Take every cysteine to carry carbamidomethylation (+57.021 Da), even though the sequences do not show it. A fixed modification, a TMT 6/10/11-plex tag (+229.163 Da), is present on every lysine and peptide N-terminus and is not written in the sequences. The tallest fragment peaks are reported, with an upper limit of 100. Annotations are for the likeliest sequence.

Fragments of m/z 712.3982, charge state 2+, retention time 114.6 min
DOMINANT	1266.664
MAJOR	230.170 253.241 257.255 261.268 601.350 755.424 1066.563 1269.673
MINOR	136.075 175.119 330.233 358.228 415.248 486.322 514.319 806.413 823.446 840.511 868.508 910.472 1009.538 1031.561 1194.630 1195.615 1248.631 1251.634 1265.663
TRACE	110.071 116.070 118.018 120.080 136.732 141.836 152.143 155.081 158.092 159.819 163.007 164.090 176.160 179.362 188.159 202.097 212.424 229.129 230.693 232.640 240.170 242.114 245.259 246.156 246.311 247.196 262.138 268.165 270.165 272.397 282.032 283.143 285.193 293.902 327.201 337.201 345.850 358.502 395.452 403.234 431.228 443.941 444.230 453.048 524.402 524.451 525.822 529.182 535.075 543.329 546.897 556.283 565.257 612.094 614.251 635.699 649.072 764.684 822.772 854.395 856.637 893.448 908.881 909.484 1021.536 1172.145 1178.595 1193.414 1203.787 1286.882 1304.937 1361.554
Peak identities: b6 755.424 | tag ion 230.170 | y10 1066.563 | b4 601.350 | y7 823.446 | b7 868.508 | imm(Y) 136.075 | y1 175.119 | y8 910.472 | b3 514.319 | a7 840.511 | b8 1031.561 | y7-NH3 806.413 | a3 486.322 | y9 1009.538 | b2 415.248 | a1 330.233 | b1 358.228 | y2-NH3 229.129 | y1-NH3 158.092 | y8-NH3 893.448 | int PGI 268.165 | int PGIY 431.228 | y4 556.283 | imm(F) 120.080 | int SPG 242.114 | y2 246.156
Best hit: QGVSPGIYFAR - high, 99%
Mods: only the fixed ones
Molecular formula: C63[13C]4H103N16[15N]O17
Calculated mass: 1422.7822 Da
Bonds covered: 9 of 10
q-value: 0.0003
Source protein: Collagen, type IV, alpha (MGAL_10B012425, A0A8B6CMT7)
Species: Mytilus galloprovincialis
Order not fixed by the main ion series: P5-G6

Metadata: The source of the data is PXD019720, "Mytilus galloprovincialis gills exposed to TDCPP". The sample derives from Mytilus galloprovincialis. Recorded for this sample: run type: fraction series; material: gills; mixed conditions: control, solvent control (acetone) and TDCPP 10 µg/L at 7 and 28 days; extract: high pH reversed-phase peptide fraction; fraction: fraction 6. Digestion of the proteins employed trypsin. The measurements were made on LTQ Orbitrap Elite.